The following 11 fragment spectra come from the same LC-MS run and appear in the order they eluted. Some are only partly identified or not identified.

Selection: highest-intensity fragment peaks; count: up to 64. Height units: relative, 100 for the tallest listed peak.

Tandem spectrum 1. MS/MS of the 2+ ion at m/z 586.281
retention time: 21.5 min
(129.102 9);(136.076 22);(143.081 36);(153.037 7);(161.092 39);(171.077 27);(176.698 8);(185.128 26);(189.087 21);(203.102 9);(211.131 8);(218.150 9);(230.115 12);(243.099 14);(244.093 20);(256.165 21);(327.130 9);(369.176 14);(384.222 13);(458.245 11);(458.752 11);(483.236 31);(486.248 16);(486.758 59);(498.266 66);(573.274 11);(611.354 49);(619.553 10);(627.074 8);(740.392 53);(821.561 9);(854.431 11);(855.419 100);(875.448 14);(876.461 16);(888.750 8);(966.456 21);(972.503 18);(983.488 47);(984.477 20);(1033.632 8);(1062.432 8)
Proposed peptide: STQDEINQAR(+10)
Estimated probability: 0.99
Lower-ranked matches: none found
Cleavages seen: 8 of 9; Organism: Homo sapiens
Assignments:
m/z 185.128: y1
m/z 256.165: y2
m/z 384.222: y3
m/z 498.266: y4
m/z 611.354: y5
m/z 740.392: y6
m/z 855.419: y7
m/z 983.488: y8
m/z 189.087: b2
m/z 966.456: y8-NH3
m/z 483.236: y8-H2O++
m/z 171.077: b2-H2O
m/z 161.092: a2
m/z 230.115: int. TQ
m/z 244.093: int. QD

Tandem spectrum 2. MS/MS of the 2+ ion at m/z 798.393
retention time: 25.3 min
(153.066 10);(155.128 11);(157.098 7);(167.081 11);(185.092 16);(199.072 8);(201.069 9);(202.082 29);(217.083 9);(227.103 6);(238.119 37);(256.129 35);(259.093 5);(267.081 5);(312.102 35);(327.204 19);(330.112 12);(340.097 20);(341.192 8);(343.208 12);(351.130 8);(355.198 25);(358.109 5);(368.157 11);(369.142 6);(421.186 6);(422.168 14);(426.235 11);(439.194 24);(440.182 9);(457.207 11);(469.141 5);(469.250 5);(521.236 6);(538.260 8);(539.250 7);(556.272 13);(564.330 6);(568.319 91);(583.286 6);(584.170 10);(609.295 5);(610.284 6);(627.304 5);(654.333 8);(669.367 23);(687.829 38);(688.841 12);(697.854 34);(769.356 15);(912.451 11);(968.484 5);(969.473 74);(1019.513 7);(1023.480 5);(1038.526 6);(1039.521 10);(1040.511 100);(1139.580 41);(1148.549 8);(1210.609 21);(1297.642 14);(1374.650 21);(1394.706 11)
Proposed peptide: SNPSAVAGNETPGASTK(+8)
Estimated probability: 0.99
Lower-ranked matches: none found
Cleavages seen: 11 of 16; Organism: Homo sapiens
Assignments:
m/z 155.128: y1
m/z 343.208: y3
m/z 568.319: y6
m/z 669.367: y7
m/z 912.451: y9
m/z 969.473: y10
m/z 1040.511: y11
m/z 1139.580: y12
m/z 1210.609: y13
m/z 1297.642: y14
m/z 1394.706: y15
m/z 697.854: y15++
m/z 202.082: b2
m/z 457.207: b5
m/z 556.272: b6
m/z 627.304: b7
m/z 1023.480: y11-NH3
m/z 368.157: b4-H2O
m/z 369.142: b4-NH3
m/z 439.194: b5-H2O
m/z 440.182: b5-NH3
m/z 538.260: b6-H2O
m/z 539.250: b6-NH3
m/z 609.295: b7-H2O
m/z 610.284: b7-NH3
m/z 157.098: int. PS-CO
m/z 167.081: int. PS-H2O
m/z 185.092: int. PS
m/z 238.119: int. PSA-H2O
m/z 256.129: int. PSA
m/z 355.198: int. PSAV
m/z 426.235: int. PSAVA

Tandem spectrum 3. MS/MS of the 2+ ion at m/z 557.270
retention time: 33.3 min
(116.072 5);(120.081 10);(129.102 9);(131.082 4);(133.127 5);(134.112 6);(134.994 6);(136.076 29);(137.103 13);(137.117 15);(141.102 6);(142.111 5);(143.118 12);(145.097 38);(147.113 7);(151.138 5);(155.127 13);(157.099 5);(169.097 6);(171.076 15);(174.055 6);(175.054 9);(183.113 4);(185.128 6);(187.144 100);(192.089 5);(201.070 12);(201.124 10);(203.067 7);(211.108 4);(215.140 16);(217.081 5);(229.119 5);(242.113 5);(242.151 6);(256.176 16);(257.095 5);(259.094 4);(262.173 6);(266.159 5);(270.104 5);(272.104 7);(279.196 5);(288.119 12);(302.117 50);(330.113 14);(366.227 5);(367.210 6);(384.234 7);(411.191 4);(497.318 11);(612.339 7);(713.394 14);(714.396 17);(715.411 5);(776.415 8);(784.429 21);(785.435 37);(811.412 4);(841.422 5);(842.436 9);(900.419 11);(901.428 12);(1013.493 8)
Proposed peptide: TC[+125.0477]ATDLQTK[+8.0142]
Estimated probability: 0.90
Lower-ranked matches: none found
Organism: Homo sapiens
Assignments:
m/z 155.127: y1
m/z 256.176: y2
m/z 384.234: y3
m/z 497.318: y4
m/z 713.394: y6
m/z 784.429: y7
m/z 330.113: b2
m/z 137.117: y1-H2O
m/z 366.227: y3-H2O
m/z 367.210: y3-NH3
m/z 302.117: a2
m/z 288.119: int. ATD

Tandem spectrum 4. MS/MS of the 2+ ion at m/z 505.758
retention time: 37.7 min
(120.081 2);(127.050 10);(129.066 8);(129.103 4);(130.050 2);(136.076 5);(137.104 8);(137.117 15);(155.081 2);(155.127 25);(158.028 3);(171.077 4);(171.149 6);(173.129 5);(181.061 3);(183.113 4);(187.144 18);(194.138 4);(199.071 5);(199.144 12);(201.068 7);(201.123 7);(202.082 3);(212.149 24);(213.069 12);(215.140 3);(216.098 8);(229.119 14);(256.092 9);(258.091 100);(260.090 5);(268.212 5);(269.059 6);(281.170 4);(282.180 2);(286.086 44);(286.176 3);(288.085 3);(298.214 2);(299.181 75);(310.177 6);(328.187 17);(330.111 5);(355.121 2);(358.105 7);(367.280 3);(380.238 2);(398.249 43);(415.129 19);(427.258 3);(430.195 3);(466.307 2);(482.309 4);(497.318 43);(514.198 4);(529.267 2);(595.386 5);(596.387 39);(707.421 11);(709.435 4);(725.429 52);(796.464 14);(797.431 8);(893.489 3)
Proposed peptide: GC[+125.0477]EVVVSGK[+8.0142]
Estimated probability: 0.90
Lower-ranked matches: none found
Organism: Homo sapiens
Assignments:
m/z 155.127: y1
m/z 212.149: y2
m/z 299.181: y3
m/z 398.249: y4
m/z 497.318: y5
m/z 596.387: y6
m/z 725.429: y7
m/z 286.086: b2
m/z 415.129: b3
m/z 514.198: b4
m/z 137.117: y1-H2O
m/z 194.138: y2-H2O
m/z 281.170: y3-H2O
m/z 380.238: y4-H2O
m/z 707.421: y7-H2O
m/z 258.091: a2
m/z 171.149: int. VV-CO
m/z 199.144: int. VV
m/z 201.123: int. EV-CO
m/z 229.119: int. EV
m/z 286.176: int. VVS
m/z 298.214: int. VVV
m/z 310.177: int. EVV-H2O
m/z 328.187: int. EVV
m/z 330.111: int. C[+125.0477]E-CO
m/z 358.105: int. C[+125.0477]E
m/z 427.258: int. EVVV

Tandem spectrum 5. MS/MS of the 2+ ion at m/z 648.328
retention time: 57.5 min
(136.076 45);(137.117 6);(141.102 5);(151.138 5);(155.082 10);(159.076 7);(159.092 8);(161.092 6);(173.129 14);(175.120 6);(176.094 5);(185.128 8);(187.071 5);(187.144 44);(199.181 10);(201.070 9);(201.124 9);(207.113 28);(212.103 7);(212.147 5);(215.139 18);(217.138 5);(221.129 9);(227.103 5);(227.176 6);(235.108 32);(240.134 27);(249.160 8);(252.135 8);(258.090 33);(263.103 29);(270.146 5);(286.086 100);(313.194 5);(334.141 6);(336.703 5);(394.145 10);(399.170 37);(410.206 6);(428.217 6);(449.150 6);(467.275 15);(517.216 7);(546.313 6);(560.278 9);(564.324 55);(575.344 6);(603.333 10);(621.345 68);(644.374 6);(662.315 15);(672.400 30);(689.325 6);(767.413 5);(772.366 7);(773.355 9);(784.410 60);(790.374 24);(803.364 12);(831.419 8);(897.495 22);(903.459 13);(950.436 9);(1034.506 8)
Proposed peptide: GC[+125.0477]LLYGPPGTGK[+8.0142]
Estimated probability: 0.90
Lower-ranked matches: none found
Organism: Homo sapiens
Assignments:
m/z 212.147: y2
m/z 313.194: y3
m/z 467.275: y5
m/z 564.324: y6
m/z 621.345: y7
m/z 784.410: y8
m/z 897.495: y9
m/z 286.086: b2
m/z 399.170: b3
m/z 137.117: y1-H2O
m/z 546.313: y6-H2O
m/z 603.333: y7-H2O
m/z 258.090: a2
m/z 155.082: int. GP
m/z 159.076: int. GT
m/z 199.181: int. LL-CO
m/z 227.176: int. LL
m/z 252.135: int. GPP
m/z 410.206: int. PPGTG
m/z 136.076: Imm-Y

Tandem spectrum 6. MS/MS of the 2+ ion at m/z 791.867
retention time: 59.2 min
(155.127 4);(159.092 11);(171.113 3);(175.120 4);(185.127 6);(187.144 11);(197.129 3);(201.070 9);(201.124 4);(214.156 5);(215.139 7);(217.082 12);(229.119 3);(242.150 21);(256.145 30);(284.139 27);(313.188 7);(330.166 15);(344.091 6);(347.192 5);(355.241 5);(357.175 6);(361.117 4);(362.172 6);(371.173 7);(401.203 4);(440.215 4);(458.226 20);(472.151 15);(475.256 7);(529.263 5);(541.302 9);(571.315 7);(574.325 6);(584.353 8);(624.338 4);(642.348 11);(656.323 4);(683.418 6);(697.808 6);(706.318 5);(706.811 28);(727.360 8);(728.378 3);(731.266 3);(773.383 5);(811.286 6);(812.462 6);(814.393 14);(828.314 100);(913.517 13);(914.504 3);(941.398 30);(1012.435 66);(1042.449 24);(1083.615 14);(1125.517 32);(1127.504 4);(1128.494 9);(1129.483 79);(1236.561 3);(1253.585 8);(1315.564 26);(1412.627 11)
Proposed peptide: GLPWSC[+125.0477]SADEVQR[+10.0083]
Estimated probability: 0.90
Lower-ranked matches: none found
Organism: Homo sapiens
Assignments:
m/z 185.127: y1
m/z 313.188: y2
m/z 541.302: y4
m/z 656.323: y5
m/z 727.360: y6
m/z 814.393: y7
m/z 1129.483: y9
m/z 1315.564: y10
m/z 1412.627: y11
m/z 706.811: y11++
m/z 171.113: b2
m/z 697.808: y11-H2O++
m/z 357.175: int. EVQ
m/z 371.173: int. PWS
m/z 159.092: Imm-W

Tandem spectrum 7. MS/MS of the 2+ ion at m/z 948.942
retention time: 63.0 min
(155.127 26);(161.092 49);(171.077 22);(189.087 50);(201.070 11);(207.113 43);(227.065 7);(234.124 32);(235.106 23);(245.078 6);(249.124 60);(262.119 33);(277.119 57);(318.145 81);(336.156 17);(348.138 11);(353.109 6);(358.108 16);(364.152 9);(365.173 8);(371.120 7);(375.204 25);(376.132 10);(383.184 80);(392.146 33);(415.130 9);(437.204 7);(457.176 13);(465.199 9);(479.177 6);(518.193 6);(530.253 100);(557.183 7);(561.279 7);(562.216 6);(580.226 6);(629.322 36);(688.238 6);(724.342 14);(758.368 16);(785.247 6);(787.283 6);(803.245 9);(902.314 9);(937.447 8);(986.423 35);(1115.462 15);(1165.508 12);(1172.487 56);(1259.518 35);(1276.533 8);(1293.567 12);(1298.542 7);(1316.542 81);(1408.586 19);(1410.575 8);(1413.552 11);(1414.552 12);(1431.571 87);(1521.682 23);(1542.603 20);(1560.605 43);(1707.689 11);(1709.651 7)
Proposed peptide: NFILDQC[+125.0477]NVYNSGQR at M+1
Estimated probability: 0.90
Lower-ranked matches: none found
Organism: Homo sapiens
Assignments:
m/z 561.279: y5
m/z 724.342: y6
m/z 937.447: y8
m/z 1165.508: y9
m/z 1293.567: y10
m/z 1408.586: y11
m/z 1521.682: y12
m/z 262.119: b2
m/z 375.204: b3
m/z 1276.533: y10-NH3
m/z 234.124: a2

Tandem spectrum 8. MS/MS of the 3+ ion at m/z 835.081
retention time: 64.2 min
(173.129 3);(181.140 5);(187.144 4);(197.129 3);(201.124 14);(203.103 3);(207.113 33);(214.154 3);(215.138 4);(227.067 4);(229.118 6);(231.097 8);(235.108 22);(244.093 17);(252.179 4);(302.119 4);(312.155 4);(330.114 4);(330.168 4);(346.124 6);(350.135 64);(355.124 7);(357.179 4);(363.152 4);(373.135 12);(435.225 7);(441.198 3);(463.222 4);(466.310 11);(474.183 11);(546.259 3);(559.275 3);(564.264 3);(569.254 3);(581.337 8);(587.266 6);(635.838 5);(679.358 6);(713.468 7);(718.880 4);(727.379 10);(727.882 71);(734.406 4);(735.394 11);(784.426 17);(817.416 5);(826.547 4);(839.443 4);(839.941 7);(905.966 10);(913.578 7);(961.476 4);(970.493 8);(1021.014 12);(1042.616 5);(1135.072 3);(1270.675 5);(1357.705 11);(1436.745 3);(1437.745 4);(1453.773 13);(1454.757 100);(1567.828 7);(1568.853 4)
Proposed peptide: YADLTEDQLPSC[+125.0477]ESLK[+4.0251]DTIAR[+6.0201]
Estimated probability: 0.90
Lower-ranked matches: none found
Organism: Homo sapiens
Assignments:
m/z 181.140: y1
m/z 252.179: y2
m/z 466.310: y4
m/z 581.337: y5
m/z 826.547: y7
m/z 913.578: y8
m/z 1042.616: y9
m/z 1270.675: y10
m/z 635.838: y10++
m/z 1357.705: y11
m/z 679.358: y11++
m/z 1454.757: y12
m/z 727.882: y12++
m/z 1567.828: y13
m/z 784.426: y13++
m/z 905.966: y15++
m/z 970.493: y16++
m/z 1021.014: y17++
m/z 1135.072: y19++
m/z 235.108: b2
m/z 350.135: b3
m/z 463.222: b4
m/z 564.264: b5
m/z 1436.745: y12-H2O
m/z 1437.745: y12-NH3
m/z 718.880: y12-H2O++
m/z 839.443: y14-H2O++
m/z 839.941: y14-NH3++
m/z 961.476: y16-H2O++
m/z 546.259: b5-H2O
m/z 207.113: a2
m/z 435.225: a4
m/z 173.129: int. SL-CO
m/z 187.144: int. LT-CO
m/z 197.129: int. LT-H2O
m/z 201.124: int. SL
m/z 203.103: int. TE-CO
m/z 215.138: int. LT
m/z 229.118: int. DL
m/z 231.097: int. TE
m/z 244.093: int. DQ
m/z 312.155: int. DLT-H2O
m/z 330.168: int. DLT
m/z 346.124: int. TED
m/z 355.124: int. EDQ-H2O
m/z 357.179: int. DQL
m/z 373.135: int. EDQ
m/z 474.183: int. TEDQ

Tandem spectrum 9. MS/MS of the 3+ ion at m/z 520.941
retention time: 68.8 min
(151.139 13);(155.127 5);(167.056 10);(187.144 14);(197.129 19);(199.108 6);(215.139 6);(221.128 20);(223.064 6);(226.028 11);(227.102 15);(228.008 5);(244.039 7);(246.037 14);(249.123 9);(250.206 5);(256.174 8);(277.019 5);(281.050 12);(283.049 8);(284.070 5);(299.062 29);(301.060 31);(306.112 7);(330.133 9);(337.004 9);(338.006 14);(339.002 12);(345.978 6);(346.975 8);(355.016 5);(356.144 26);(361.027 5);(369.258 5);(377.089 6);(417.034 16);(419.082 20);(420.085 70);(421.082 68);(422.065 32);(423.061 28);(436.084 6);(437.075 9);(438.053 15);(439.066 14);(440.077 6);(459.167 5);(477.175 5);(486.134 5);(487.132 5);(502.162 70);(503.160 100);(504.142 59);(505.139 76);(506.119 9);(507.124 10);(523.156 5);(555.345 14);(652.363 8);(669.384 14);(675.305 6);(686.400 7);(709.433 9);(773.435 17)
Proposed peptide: TFAPEEISAM(ox)VLTK(+8)
Estimated probability: 0.70
Lower-ranked matches: other 0.30
Assignments:
m/z 155.127: y1
m/z 256.174: y2
m/z 369.258: y3
m/z 686.400: y6
m/z 773.435: y7
m/z 249.123: b2
m/z 675.305: b6
m/z 709.433: y7-CH4SO
m/z 221.128: a2

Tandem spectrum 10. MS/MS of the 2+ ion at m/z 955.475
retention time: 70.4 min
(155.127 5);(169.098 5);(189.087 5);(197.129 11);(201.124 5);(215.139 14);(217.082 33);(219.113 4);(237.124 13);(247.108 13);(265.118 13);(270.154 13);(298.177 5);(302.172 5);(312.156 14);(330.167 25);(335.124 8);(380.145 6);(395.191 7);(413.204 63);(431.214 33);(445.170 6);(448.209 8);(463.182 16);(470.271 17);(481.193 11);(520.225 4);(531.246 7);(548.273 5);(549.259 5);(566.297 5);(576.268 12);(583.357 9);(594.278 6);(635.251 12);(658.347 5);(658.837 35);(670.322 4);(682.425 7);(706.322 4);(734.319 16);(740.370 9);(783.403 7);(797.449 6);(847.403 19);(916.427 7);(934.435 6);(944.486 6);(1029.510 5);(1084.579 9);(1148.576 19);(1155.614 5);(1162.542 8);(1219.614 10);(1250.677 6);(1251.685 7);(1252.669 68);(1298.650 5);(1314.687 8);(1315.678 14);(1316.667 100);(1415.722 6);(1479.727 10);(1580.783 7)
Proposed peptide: TDITYPAGFM(ox)DVISIDK(+8)
Estimated probability: 0.99
Lower-ranked matches: none found
Cleavages seen: 13 of 16; Organism: Homo sapiens
Assignments:
m/z 155.127: y1
m/z 270.154: y2
m/z 470.271: y4
m/z 583.357: y5
m/z 682.425: y6
m/z 797.449: y7
m/z 944.486: y8
m/z 1148.576: y10
m/z 1219.614: y11
m/z 1316.667: y12
m/z 658.837: y12++
m/z 1479.727: y13
m/z 740.370: y13++
m/z 1580.783: y14
m/z 217.082: b2
m/z 330.167: b3
m/z 431.214: b4
m/z 594.278: b5
m/z 1084.579: y10-CH4SO
m/z 1155.614: y11-CH4SO
m/z 1252.669: y12-CH4SO
m/z 1298.650: y12-H2O
m/z 312.156: b3-H2O
m/z 413.204: b4-H2O
m/z 576.268: b5-H2O
m/z 189.087: a2
m/z 302.172: a3
m/z 169.098: int. PA
m/z 197.129: int. IT-H2O
m/z 201.124: int. IS
m/z 215.139: int. IT
m/z 237.124: int. TY-CO
m/z 247.108: int. TY-H2O
m/z 265.118: int. TY
m/z 520.225: int. PAGFM(ox)
m/z 635.251: int. PAGFM(ox)D

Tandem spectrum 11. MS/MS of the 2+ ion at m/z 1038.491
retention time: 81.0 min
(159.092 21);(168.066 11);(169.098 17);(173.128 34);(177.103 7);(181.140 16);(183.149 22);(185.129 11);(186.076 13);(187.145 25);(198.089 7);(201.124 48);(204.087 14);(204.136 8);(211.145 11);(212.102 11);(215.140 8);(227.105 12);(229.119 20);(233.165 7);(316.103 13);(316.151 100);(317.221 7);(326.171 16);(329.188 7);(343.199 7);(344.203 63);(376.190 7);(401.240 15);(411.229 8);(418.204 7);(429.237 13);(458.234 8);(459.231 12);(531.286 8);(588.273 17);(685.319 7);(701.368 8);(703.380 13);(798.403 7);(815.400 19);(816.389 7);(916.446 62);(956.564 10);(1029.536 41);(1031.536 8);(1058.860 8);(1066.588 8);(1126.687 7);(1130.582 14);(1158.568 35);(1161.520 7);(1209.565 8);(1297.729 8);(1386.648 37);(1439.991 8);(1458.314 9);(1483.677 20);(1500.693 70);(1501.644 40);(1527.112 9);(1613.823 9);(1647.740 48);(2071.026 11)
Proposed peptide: SLDLFNC[+125.0477]EITNLEDYR[+6.0201]
Estimated probability: 0.90
Lower-ranked matches: none found
Organism: Homo sapiens
Assignments:
m/z 181.140: y1
m/z 344.203: y2
m/z 459.231: y3
m/z 588.273: y4
m/z 701.368: y5
m/z 815.400: y6
m/z 916.446: y7
m/z 1029.536: y8
m/z 1158.568: y9
m/z 1386.648: y10
m/z 1500.693: y11
m/z 1647.740: y12
m/z 201.124: b2
m/z 316.151: b3
m/z 429.237: b4
m/z 685.319: y10-NH3++
m/z 411.229: b4-H2O
m/z 173.128: a2
m/z 401.240: a4
m/z 187.145: int. IT-CO
m/z 215.140: int. IT
m/z 229.119: int. LD
m/z 376.190: int. DLF

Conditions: The sample comes from Homo sapiens. Sample details: strain: HAP1; material: cells; dose: 5 µM; time: 4 hours; extract: diGly (ubiquitin remnant) peptide enrichment. enzyme=trypsin. These are HCD spectra acquired on Q Exactive Plus.